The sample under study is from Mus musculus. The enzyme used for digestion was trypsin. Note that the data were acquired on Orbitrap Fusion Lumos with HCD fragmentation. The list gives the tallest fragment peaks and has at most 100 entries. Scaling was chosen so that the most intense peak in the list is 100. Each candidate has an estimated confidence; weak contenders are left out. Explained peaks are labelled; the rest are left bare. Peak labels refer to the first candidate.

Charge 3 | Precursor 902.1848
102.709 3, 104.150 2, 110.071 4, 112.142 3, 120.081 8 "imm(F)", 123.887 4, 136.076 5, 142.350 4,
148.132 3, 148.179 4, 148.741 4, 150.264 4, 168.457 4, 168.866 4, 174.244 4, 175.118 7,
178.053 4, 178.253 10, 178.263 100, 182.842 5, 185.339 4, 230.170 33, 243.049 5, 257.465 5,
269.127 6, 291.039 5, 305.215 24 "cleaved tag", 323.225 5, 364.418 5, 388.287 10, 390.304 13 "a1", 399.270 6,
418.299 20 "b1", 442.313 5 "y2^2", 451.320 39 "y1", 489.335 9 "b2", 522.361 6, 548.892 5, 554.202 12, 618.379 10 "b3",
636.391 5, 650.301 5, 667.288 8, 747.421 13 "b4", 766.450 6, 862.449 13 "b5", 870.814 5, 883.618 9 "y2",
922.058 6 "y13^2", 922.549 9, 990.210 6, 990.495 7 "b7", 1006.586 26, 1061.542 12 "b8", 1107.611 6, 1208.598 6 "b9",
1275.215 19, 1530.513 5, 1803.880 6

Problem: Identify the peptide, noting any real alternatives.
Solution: [TMTpro]-IAEEN[Deamidated]GAAFAGGTDLVK[TMTpro]K[TMTpro] (99%)

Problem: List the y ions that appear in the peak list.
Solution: y1, y2 and y13.